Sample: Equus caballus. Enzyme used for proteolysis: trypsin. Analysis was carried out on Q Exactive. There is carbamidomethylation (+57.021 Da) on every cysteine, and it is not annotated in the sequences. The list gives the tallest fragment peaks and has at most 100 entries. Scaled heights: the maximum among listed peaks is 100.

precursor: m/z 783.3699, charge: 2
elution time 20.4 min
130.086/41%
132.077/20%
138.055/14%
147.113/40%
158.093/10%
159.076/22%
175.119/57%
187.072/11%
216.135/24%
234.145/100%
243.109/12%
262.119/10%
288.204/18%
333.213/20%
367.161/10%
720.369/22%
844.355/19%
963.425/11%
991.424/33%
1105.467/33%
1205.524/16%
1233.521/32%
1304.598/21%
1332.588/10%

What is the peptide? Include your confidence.
DAGNRDNTFNQVSK, 0.99

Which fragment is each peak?
130.086	y1-NH3
147.113	y1
159.076	a2
187.072	b2
216.135	y2-H2O
234.145	y2
243.109	int. NQ
262.119	int. FN
333.213	y3
844.355	b8
963.425	a9
991.424	b9
1105.467	b10
1205.524	a11
1233.521	b11
1304.598	a12
1332.588	b12

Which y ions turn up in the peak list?
y1, y2 and y3.